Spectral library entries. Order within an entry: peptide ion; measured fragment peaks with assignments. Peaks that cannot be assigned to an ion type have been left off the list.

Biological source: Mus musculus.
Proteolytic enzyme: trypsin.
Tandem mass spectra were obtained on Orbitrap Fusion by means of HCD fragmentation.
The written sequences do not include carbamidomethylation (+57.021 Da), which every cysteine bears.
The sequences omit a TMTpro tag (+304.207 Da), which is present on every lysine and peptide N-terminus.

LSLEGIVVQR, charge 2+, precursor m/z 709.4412
305.2154, 100% = cleaved tag;
1000.5797, 68% = y9;
804.4818, 62% = b5;
175.1191, 61% = y1;
671.4216, 57% = y6;
418.2994, 50% = b1;
917.5640, 50% = b6;
1016.6313, 39% = b7;
700.4326, 27% = precursor-H2O^2+;
747.4566, 24% = b4;
390.3027, 21% = a1;
286.1516, 20% = y2-NH3;
505.3365, 17% = b2;
800.4608, 16% = y7;
913.5435, 15% = y8;
457.2764, 15% = y8^2+;
102.0552, 15% = imm E;
618.4152, 15% = b3;
385.2191, 13% = y3-NH3;
303.1803, 10% = y2;
101.0712, 6% = imm Q
Chance of being right: 0.99

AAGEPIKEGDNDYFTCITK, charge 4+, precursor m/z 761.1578
552.3699, 100% = y2;
903.4825, 80% = b12^2+;
633.3554, 58% = b4;
451.3217, 55% = y1;
638.4012, 44% = b7^2+;
985.0145, 34% = b13^2+;
120.0812, 28% = imm F;
665.4550, 27% = y3;
136.0760, 23% = imm Y;
702.9225, 21% = b8^2+;
788.9489, 19% = b10^2+;
825.4820, 16% = y4;
926.5309, 15% = y5;
504.3126, 13% = b3;
305.2161, 12% = cleaved tag;
843.4905, 10% = b6;
845.9621, 10% = b11^2+;
376.2524, 7% = b1;
605.3613, 6% = a4;
262.0869, 6% = internal TC
Chance of being right: 0.99

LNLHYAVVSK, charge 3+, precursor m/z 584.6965
645.4275, 100% = b3;
391.7470, 98% = b4^2+;
110.0714, 88% = imm H;
473.2789, 48% = b5^2+;
532.3435, 46% = b2;
538.3536, 41% = y2;
508.7975, 40% = b6^2+;
451.3214, 34% = y1;
637.4222, 32% = y3;
617.4322, 20% = a3;
807.5287, 20% = y5;
736.4915, 18% = y4;
136.0758, 12% = imm Y;
782.4862, 11% = b4;
418.2991, 11% = b1;
558.3317, 10% = b7^2+;
970.5887, 10% = y6;
235.1079, 8% = internal YA;
305.2151, 7% = cleaved tag;
301.1294, 5% = internal HY;
754.4891, 4% = a4;
1016.5920, 4% = b6;
602.3624, 3% = y8-NH3^2+;
504.3481, 3% = a2;
520.3425, 3% = y2-H2O;
273.1355, 3% = internal HY-CO;
499.7950, 2% = b6-H2O^2+;
207.1134, 2% = internal YA-CO;
372.1690, 2% = internal HYA;
171.1136, 2% = internal AV
Chance of being right: 0.99

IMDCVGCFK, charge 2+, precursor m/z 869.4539
418.3017, 100% = b1;
451.3239, 90% = y1;
305.2166, 75% = cleaved tag;
815.4467, 72% = y4;
390.3070, 63% = a1;
664.3710, 60% = b3;
824.4026, 42% = b4;
1075.5479, 33% = y6 isotope;
598.3932, 31% = y2;
923.4711, 31% = b5;
1074.5464, 25% = y6;
1320.6110, 22% = y8;
796.4111, 18% = a4;
549.3423, 18% = b2;
758.4228, 18% = y3;
1140.5204, 17% = b7;
914.5138, 14% = y5;
980.4935, 14% = b6;
895.4761, 14% = a5;
1112.5310, 12% = a7;
120.0813, 9% = imm F
Chance of being right: 0.99